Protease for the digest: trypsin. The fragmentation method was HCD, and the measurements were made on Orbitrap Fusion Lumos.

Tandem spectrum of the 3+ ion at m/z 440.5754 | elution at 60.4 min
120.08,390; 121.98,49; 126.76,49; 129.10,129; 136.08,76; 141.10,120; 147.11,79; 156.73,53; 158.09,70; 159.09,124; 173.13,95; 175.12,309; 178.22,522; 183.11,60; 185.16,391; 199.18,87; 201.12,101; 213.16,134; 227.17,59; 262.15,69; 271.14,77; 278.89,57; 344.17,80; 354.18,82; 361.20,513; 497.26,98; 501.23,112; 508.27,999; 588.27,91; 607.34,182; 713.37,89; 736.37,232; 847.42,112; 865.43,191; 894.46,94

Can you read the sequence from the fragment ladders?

The uncharged mass of the precursor at m/z 440.5754 (3+) is 1318.704 Da.

The y-ion series, read from the C-terminus, with a start of 19.018 (water plus a proton):
y1 175.12: +156.10 = R
y2 361.20: +186.08 = W
y3 508.27: +147.07 = F
y4 607.34: +99.07 = V
y5 736.37: +129.03 = E
y6 865.43: +129.06 = E
From the last y ion up to MH+: 454.28 = a gap that this step does not resolve

b ladder from the N-terminus, baseline proton = 1.007:
b2 213.16: +212.15 = a mass that would fit L/I + V
b 713.37: +500.21 = a gap that this step does not resolve

Across the two ladders, b 213.16 to the complement of y 865.43: 242.13 = a mass that would fit E + L/I, or K + N

That gives <gap 212.15><gap 242.13>EEVFWR; these steps do not settle the rest.

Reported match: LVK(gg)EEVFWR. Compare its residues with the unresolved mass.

- LV: calculated 212.152, observed 212.15
- K(gg): calculated 242.138, observed 242.13
Whole peptide: calculated 1318.703 Da, measured 1318.704.

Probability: 99%
Interpreted peaks: y1 +R = 175.12 | y2 +W = 361.20 | y3 +F = 508.27 | y4 +V = 607.34 | y5 +E = 736.37 | y6 +E = 865.43 | b2 +LV = 213.16 | b5 +K(gg)EE = 713.37 | y1-NH3 = 158.09 | y2-NH3 = 344.17 | y6-H2O = 847.42 | a2 = 185.16 | int. K(gg)EE = 501.23 | imm. F = 120.08 | imm. W = 159.09